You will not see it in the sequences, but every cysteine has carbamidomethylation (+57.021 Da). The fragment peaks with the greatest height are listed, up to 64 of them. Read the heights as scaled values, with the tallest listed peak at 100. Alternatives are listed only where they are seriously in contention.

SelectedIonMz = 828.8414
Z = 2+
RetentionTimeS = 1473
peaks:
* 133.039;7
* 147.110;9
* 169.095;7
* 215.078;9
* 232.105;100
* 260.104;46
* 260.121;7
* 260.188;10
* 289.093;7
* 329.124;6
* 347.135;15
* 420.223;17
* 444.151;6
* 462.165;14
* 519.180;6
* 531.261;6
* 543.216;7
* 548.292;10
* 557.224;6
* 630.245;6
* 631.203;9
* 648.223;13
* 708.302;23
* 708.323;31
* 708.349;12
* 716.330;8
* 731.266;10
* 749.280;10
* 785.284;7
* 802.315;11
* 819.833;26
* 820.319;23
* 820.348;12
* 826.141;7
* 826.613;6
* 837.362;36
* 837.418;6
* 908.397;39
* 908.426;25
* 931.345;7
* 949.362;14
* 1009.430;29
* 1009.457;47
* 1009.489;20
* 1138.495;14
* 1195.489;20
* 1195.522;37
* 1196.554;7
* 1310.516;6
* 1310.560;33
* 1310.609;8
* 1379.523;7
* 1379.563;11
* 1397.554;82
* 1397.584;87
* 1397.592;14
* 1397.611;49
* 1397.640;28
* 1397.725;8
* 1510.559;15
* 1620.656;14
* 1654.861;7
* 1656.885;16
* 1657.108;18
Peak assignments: 147.110 is y1, 420.223 is y3, 548.292 is y4, 708.323 is y5, 837.362 is y6, 908.397 is y7, 1009.457 is y8, 1138.495 is y9, 1195.522 is y10, 1310.516 is y11, 1397.554 is y12, 260.104 is b2, 347.135 is b3, 462.165 is b4, 519.180 is b5, 648.223 is b6, 749.280 is b7, 820.319 is b8, 949.362 is b9, 1510.559 is b13, 531.261 is y4-NH3, 1379.563 is y12-H2O, 329.124 is b3-H2O, 444.151 is b4-H2O, 731.266 is b7-H2O, 802.315 is b8-H2O, 931.345 is b9-H2O, 819.833 is parent-H2O^2
Rank 1: CVSDGETAECQCLK
Chance of being right: 99%
PTMs: only the fixed ones; Chemical formula: C63H105N19O27S3; Calculated mass: 1655.6589 Da; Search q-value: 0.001; Neutral mass: 1655.668 Da; Order taken from the database: C1-V2, C12-L13

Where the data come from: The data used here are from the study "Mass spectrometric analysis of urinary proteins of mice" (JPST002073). The material is from Mus musculus. The study identifies urinary proteins that rise when proximal tubular endocytic uptake via megalin is lost. Urine from conditional megalin knockout mice was compared with control mice, and urine from cilastatin-treated C57BL/6J mice with vehicle-treated mice, with four mice per group and two injections per sample. The sample: material: urine. The sample was digested using trypsin. Recorded on TripleTOF 5600.